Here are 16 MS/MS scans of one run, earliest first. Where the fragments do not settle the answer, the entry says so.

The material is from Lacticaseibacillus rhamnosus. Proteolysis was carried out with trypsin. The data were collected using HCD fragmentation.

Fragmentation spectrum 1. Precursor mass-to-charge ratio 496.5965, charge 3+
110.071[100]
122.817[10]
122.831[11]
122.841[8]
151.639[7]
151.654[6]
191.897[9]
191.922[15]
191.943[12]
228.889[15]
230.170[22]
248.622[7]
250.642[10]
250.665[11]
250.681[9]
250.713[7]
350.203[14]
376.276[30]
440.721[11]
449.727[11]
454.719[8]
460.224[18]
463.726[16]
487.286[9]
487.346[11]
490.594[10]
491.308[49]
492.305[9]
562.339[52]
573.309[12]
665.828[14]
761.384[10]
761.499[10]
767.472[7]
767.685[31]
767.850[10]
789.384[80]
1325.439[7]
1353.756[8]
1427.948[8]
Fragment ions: 376.276 = y1, 491.308 = y2, 562.339 = y3, 350.203 = y4++, 460.224 = b2, 573.309 = b3, 789.384 = b5, 463.726 = b6++, 449.727 = y6-NH3++, 454.719 = b6-H2O++, 761.384 = a5, 490.594 = prec-H2O+++, 110.071 = imm(H), 230.170 = whole tag
Matches: {"(+229.16)-DDITDHADK(+229.16)": "good, 95%"}
Bond coverage: 6 of 8; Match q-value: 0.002

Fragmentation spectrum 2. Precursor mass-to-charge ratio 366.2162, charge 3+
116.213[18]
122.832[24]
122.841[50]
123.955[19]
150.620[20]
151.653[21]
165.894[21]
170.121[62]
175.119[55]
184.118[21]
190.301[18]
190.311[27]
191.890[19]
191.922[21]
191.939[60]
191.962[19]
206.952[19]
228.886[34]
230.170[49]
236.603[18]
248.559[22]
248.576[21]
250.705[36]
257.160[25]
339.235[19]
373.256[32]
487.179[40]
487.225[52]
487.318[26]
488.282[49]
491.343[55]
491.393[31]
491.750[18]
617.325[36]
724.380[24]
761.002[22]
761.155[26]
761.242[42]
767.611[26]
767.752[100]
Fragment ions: 175.119 = y1, 373.256 = y3, 488.282 = y4, 617.325 = y5, 184.118 = b1++, 724.380 = b4, 257.160 = y2-NH3, 339.235 = a1, 230.170 = whole tag
Matches: {"(+229.16)-HIEDVVR": "good, 85%"}
Bond coverage: 5 of 6; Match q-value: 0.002

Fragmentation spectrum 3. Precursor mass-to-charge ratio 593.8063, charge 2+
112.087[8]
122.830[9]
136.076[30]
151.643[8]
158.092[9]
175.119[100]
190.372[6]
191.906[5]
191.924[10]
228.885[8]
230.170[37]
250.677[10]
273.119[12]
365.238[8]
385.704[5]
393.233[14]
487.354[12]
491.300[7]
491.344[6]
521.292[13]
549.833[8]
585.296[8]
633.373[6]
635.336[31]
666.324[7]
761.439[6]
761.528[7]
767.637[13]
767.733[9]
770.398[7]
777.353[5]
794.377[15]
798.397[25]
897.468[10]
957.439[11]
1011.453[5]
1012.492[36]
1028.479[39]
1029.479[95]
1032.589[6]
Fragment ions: 175.119 = y1, 666.324 = y5, 794.377 = y6, 393.233 = b1, 521.292 = b2, 635.336 = b3, 798.397 = b4, 897.468 = b5, 1012.492 = b6, 158.092 = y1-NH3, 273.119 = y2-NH3, 777.353 = y6-NH3, 365.238 = a1, 770.398 = a4, 585.296 = prec-NH3++, 112.087 = imm(R-NH3), 136.076 = imm(Y), 230.170 = whole tag
Matches: {"(+229.16)-YQNYVDR": "good, 90%"}
Bond coverage: 6 of 6; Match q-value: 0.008

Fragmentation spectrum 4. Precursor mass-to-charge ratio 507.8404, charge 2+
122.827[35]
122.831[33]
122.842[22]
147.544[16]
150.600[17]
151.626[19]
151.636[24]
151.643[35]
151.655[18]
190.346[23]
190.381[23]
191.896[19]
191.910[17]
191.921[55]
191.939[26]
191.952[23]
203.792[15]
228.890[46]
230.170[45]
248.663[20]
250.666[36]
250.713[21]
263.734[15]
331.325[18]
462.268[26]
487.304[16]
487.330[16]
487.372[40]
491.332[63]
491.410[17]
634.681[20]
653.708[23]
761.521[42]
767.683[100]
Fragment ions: none
Matches: unidentified

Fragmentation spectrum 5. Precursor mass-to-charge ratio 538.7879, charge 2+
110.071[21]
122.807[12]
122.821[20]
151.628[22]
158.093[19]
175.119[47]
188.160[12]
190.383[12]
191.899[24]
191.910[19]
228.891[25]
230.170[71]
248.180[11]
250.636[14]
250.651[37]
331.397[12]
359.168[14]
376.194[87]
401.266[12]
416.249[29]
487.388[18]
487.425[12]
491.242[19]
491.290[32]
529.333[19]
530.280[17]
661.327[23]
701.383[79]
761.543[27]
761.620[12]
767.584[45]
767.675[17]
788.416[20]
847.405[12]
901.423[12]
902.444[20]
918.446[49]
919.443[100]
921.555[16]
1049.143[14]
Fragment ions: 175.119 = y1, 376.194 = y3, 661.327 = y6, 416.249 = b1, 529.333 = b2, 701.383 = b4, 788.416 = b5, 158.093 = y1-NH3, 359.168 = y3-NH3, 530.280 = prec-NH3++, 230.170 = whole tag
Matches: {"(+229.16)-WLGDSNR": "fair, 70%"}

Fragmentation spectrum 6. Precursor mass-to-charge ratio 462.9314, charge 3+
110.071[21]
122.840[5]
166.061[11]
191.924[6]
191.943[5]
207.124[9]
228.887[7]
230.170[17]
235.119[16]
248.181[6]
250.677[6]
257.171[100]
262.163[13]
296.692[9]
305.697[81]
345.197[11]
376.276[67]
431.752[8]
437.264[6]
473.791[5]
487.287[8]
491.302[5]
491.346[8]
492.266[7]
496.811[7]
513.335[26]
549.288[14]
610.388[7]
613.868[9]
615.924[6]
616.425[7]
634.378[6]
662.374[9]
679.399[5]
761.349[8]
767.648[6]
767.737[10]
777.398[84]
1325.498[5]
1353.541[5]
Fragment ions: 376.276 = y1, 513.335 = y2, 257.171 = y2++, 610.388 = y3, 305.697 = y3++, 345.197 = b1, 492.266 = b2, 549.288 = b3, 662.374 = b4, 777.398 = b5, 634.378 = a4, 207.124 = int. PH-CO, 235.119 = int. PH, 110.071 = imm(H), 230.170 = whole tag
Matches: {"(+229.16)-DFGLDPHK(+229.16)": "good, 95%"}
Bond coverage: 7 of 7; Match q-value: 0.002

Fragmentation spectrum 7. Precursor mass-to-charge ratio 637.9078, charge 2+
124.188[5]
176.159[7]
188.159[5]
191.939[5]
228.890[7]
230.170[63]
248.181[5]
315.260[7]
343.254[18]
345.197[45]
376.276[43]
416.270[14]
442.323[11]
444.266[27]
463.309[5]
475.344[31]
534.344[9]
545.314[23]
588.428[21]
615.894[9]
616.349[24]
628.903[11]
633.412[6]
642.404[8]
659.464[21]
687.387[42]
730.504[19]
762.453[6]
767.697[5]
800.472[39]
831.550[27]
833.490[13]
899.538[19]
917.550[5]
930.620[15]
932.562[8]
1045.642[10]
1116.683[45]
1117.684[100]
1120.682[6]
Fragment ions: 376.276 = y1, 475.344 = y2, 588.428 = y3, 659.464 = y4, 730.504 = y5, 831.550 = y6, 930.620 = y7, 345.197 = b1, 444.266 = b2, 545.314 = b3, 616.349 = b4, 687.387 = b5, 800.472 = b6, 899.538 = b7, 416.270 = a2, 628.903 = prec-H2O++, 230.170 = whole tag
Matches: {"(+229.16)-DVTAAIVK(+229.16)": "firm, 98%"}
Bond coverage: 7 of 7; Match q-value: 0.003

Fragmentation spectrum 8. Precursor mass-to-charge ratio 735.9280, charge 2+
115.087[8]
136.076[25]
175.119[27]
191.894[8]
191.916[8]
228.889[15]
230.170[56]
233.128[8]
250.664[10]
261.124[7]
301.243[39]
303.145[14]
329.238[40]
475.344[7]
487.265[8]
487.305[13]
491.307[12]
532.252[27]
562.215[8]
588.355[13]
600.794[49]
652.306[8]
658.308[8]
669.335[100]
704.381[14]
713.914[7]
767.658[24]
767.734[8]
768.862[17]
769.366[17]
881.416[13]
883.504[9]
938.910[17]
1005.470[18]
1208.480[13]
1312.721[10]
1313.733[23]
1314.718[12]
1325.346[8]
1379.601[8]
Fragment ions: 175.119 = y1, 883.504 = y7, 487.305 = b3, 588.355 = b4, 230.170 = whole tag
Matches: {"(+229.16)-SGLTPEQIIQR": "tentative, 60%"}

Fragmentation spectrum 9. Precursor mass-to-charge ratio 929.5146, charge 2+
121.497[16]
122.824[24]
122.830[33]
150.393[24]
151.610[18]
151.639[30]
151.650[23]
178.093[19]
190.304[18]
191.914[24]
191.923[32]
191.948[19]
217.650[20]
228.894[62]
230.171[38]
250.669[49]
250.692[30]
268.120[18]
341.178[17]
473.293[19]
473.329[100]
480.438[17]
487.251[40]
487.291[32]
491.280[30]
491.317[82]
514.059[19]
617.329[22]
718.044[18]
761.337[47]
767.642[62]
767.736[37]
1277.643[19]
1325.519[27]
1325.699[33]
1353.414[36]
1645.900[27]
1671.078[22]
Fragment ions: none
Matches: not identified

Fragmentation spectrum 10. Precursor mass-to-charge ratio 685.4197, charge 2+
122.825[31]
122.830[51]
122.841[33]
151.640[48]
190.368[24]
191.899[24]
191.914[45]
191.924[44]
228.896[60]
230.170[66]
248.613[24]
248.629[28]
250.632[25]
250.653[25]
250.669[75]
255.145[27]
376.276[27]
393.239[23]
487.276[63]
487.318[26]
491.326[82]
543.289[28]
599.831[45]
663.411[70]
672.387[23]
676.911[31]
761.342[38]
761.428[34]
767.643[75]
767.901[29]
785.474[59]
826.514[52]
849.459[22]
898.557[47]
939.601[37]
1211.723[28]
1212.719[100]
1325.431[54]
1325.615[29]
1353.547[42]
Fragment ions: 826.514 = y8, 939.601 = y9, 672.387 = b5, 785.474 = b6, 898.557 = b7, 255.145 = y2-NH3, 676.911 = prec-NH3++, 230.170 = whole tag
Matches: {"(+229.16)-SNIGALIVTPR": "good, 85%"}
Bond coverage: 5 of 10; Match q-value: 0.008

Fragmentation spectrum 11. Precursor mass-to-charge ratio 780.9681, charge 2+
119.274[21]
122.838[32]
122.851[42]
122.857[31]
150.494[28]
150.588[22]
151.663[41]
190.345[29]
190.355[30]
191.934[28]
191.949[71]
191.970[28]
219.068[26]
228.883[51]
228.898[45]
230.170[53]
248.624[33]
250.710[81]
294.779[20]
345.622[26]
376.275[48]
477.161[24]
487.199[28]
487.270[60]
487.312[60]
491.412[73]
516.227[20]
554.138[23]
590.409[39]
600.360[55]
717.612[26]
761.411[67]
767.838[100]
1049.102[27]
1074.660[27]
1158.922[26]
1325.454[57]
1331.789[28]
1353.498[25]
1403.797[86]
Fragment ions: none
Matches: unidentified

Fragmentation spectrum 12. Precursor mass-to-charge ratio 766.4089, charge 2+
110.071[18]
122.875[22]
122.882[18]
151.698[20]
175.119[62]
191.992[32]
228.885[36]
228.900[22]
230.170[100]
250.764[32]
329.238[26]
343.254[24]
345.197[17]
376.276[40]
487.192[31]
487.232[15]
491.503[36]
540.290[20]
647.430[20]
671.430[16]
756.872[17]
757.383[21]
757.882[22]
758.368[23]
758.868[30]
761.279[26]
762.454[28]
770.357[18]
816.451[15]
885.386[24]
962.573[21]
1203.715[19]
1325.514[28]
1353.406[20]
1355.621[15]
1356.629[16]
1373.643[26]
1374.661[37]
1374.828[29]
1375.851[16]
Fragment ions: 376.276 = y1, 647.430 = y4, 762.454 = y5, 345.197 = b1, 770.357 = b4, 885.386 = b5, 230.170 = whole tag
Matches: {"(+229.16)-DYFDDALSK(+229.16)": "fair, 65%"}

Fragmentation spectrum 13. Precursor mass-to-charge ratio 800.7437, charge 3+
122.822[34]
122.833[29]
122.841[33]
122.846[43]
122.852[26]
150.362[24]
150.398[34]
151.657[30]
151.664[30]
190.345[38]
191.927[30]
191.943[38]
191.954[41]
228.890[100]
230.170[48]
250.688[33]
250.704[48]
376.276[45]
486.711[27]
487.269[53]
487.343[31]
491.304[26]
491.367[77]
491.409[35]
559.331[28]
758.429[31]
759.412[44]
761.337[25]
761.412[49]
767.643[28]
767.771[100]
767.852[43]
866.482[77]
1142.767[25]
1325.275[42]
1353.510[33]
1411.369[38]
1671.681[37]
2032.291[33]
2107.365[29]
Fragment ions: 376.276 = y1, 866.482 = y5, 559.331 = b3, 759.412 = b5, 230.170 = whole tag
Matches: {"(+229.16)-DTLAEMVGTGDQSPTYEK(+229.16)": "tentative, 60%"}

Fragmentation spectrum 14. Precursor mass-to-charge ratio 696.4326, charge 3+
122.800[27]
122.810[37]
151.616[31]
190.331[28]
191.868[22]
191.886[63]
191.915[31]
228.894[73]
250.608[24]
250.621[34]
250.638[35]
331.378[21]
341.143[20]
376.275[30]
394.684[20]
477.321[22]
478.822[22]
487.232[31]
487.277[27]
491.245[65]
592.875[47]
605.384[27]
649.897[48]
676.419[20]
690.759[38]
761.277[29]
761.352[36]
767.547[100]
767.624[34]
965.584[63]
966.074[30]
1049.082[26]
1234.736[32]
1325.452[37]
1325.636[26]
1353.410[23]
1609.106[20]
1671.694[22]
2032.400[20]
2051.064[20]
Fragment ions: 376.275 = y1, 477.321 = y2, 605.384 = y3, 676.419 = y4, 478.822 = b4++, 592.875 = b6++, 649.897 = b7++, 690.759 = prec-NH3+++
Matches: {"(+229.16)-LK(+229.16)QQLDNLAQTK(+229.16)": "firm, 98%"}
Bond coverage: 7 of 11; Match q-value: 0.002

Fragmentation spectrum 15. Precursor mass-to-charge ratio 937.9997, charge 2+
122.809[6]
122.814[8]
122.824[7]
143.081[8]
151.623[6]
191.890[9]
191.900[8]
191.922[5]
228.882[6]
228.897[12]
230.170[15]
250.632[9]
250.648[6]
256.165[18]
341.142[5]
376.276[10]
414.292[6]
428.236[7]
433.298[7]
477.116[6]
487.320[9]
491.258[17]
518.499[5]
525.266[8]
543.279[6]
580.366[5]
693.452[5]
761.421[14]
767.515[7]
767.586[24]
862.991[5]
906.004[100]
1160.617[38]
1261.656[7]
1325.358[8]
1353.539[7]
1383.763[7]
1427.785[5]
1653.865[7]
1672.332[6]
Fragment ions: 376.276 = y1, 433.298 = y2, 580.366 = y3, 693.452 = y4, 1383.763 = y10, 428.236 = b2-CH4SO, 906.004 = prec-CH4SO++, 230.170 = whole tag
Matches: {"(+229.16)-M(+15.99)DLTFEEAIFGK(+229.16)": "fair, 75%"}

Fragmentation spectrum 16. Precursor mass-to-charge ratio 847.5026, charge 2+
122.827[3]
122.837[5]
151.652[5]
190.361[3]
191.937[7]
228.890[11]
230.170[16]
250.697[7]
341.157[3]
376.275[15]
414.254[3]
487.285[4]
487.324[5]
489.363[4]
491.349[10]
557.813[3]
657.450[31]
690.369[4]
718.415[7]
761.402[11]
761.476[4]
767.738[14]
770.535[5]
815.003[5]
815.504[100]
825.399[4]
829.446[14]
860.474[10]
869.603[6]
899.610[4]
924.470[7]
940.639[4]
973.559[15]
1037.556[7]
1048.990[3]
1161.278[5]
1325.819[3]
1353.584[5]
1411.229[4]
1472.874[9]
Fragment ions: 376.275 = y1, 489.363 = y2, 657.450 = y4, 770.535 = y5, 869.603 = y6, 940.639 = y7, 825.399 = b5, 924.470 = b6, 1037.556 = b7, 414.254 = b2-CH4SO, 690.369 = b4-CH4SO, 761.402 = b5-CH4SO, 860.474 = b6-CH4SO, 973.559 = b7-CH4SO, 815.504 = prec-CH4SO++, 230.170 = whole tag
Matches: {"(+229.16)-M(+15.99)TFEAVLPALK(+229.16)": "good, 95%"}
Bond coverage: 6 of 10; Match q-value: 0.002